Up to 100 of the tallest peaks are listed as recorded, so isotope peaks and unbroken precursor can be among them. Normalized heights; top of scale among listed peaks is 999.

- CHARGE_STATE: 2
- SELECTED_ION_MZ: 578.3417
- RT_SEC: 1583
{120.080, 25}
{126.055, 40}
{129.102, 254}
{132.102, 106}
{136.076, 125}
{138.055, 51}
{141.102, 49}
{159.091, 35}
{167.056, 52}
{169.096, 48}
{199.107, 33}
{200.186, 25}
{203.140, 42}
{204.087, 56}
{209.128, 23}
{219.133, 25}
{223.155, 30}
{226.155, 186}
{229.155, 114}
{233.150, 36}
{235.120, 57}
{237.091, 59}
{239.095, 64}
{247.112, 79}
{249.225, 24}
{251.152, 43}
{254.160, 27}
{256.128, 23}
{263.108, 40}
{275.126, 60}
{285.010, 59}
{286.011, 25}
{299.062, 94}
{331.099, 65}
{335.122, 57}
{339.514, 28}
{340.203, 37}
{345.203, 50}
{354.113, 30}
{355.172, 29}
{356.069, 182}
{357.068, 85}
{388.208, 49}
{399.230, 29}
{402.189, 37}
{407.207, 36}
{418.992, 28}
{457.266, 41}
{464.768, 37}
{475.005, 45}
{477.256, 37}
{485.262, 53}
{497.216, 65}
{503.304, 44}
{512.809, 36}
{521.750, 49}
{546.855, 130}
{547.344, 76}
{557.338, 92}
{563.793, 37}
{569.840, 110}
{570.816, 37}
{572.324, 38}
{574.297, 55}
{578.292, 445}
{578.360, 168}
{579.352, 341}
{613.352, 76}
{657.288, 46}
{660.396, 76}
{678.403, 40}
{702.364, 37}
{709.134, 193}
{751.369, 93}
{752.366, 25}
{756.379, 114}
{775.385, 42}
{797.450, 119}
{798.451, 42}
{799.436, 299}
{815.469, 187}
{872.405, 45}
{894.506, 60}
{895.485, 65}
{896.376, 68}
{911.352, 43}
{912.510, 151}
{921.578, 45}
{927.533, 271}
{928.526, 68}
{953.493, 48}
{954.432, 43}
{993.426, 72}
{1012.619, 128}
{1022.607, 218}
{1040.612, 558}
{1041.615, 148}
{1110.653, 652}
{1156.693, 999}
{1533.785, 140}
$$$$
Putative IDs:
1. KPHHIWKIP | 85%
Molecular formula: C57H86N16O10
Explained intensity: 22%
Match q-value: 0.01
Source protein: Lathosterol oxidase (SC5D, O75845)
Residues: 152-160
Protein's organism: Homo sapiens
Order not fixed by the main ion series: K1-P2, H3-I5
Marked peaks: 229.16 y2, 226.16 b2, 613.35 b5, 799.44 b6, 927.53 b7, 1040.61 b8, 209.13 b2-17, 345.20 b3-18, 1022.61 b8-18, 1012.62 a8, 388.21 int(HHI), 485.26 int(PHHI), 159.09 imm W, 1041.62 b8 13C

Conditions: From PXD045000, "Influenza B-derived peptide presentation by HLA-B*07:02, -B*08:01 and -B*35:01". The sample analysed here came from Homo sapiens. Sample conditions: strain: C1R.B*07:02; material: B-lymphoblastoid cells; genotype: transfected with HLA-B*07:02; treatment: uninfected; extract: HLA class I peptides immunopurified with W6/32 antibody; fraction: pool 8. No protease was used to prepare these peptides. Instrument of acquisition: Q Exactive.